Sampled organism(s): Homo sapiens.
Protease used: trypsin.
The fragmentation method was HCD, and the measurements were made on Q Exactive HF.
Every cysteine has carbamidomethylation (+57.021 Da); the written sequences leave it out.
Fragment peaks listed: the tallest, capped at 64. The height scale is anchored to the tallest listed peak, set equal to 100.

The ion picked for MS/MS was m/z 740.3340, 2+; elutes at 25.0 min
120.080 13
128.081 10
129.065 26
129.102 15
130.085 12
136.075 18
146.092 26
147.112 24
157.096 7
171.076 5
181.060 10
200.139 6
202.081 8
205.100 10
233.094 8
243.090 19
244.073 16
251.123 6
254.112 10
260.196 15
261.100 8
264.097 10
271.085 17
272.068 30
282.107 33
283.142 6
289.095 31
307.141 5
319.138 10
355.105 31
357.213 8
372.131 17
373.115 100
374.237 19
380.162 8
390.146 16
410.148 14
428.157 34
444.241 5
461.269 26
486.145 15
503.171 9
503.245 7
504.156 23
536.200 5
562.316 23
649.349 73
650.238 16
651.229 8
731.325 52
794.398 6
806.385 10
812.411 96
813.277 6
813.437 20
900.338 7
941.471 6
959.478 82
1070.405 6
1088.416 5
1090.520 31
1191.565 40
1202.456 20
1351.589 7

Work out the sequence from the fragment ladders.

Charge 2+ and m/z 740.3340 put the neutral mass of the precursor at 1478.653 Da.

y series, reading in from the C-terminus, initial value water plus a proton (19.018):
y1 147.112: +128.094 = K
y2 260.196: +113.084 = L/I
y3 374.237: +114.041 = N
y4 461.269: +87.032 = S
y5 562.316: +101.047 = T
y6 649.349: +87.033 = S
y7 812.411: +163.062 = Y
y8 959.478: +147.067 = F
y9 1090.520: +131.042 = M
y10 1191.565: +101.045 = T
y11 1351.589: +160.024 = C(+57.02)
How far from the last y ion to MH+? 128.07 = Q

b ladder, read from the N-terminal end, beginning with a proton (1.007):
b2 289.095: +288.088 = a gap, perhaps C(+57.02) + Q
b3 390.146: +101.051 = T

We match the spectrum to QCTMFYSTSNIK, calculated mass 1478.653 Da. The mass differences alone cannot distinguish L from I.

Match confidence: 99%
Matched peaks:
| m/z | ion |
|---|---|
| 120.080 | immonium F |
| 129.102 | y1-H2O |
| 130.085 | y1-NH3 |
| 136.075 | immonium Y |
| 147.112 | y1 |
| 202.081 | internal SN |
| 205.100 | internal TM-CO |
| 233.094 | internal TM |
| 260.196 | y2 |
| 261.100 | a2 |
| 271.085 | b2-H2O |
| 272.068 | b2-NH3 |
| 289.095 | b2 |
| 357.213 | y3-NH3 |
| 372.131 | b3-H2O |
| 373.115 | b3-NH3 |
| 374.237 | y3 |
| 380.162 | internal TMF |
| 390.146 | b3 |
| 444.241 | y4-NH3 |
| 461.269 | y4 |
| 503.171 | b4-H2O |
| 504.156 | b4-NH3 |
| 562.316 | y5 |
| 649.349 | y6 |
| 650.238 | b5-H2O |
| 651.229 | b5-NH3 |
| 731.325 | precursor-H2O²⁺ |
| 794.398 | y7-H2O |
| 812.411 | y7 |
| 900.338 | b7-H2O |
| 941.471 | y8-H2O |
| 959.478 | y8 |
| 1088.416 | b9-H2O |
| 1090.520 | y9 |
| 1191.565 | y10 |
| 1202.456 | b10-H2O |
| 1351.589 | y11 |